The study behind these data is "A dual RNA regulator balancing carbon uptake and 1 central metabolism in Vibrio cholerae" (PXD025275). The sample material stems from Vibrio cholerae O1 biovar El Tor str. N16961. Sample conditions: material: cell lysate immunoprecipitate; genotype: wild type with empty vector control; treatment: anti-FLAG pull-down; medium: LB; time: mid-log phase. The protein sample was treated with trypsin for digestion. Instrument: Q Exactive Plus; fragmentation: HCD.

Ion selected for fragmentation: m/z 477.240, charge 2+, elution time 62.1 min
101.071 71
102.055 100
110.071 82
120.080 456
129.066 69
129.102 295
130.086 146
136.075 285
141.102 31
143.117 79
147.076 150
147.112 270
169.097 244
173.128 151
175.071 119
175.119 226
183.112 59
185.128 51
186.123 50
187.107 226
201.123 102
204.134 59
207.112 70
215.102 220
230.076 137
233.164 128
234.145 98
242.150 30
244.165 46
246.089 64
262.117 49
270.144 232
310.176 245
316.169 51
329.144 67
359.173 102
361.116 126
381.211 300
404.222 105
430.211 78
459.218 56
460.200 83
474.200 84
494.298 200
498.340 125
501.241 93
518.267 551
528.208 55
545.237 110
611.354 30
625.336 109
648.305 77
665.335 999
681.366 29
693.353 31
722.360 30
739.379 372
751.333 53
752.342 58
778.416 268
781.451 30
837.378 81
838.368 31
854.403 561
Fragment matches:
147.112: y1 +K
310.176: y2 +Y
381.211: y3 +A
494.298: y4 +L
625.336: y5 +M
739.379: y6 +N
854.403: y7 +D
215.102: b2 +VD
329.144: b3 +N
129.102: y1-H2O
130.086: y1-NH3
837.378: y7-NH3
187.107: a2
316.169: internal MLA
359.173: internal NML
361.116: internal DNM
430.211: internal NMLA
474.200: internal DNML
136.075: Imm-Y
Match: VDNMLAYK, high
Modifications: none
Bond coverage: 7 of 7
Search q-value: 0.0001
From protein: Outer membrane protein U (ompU, P0C6Q6)
Position in protein: 156-163
Species: Vibrio cholerae
Order not shown by the fragments: none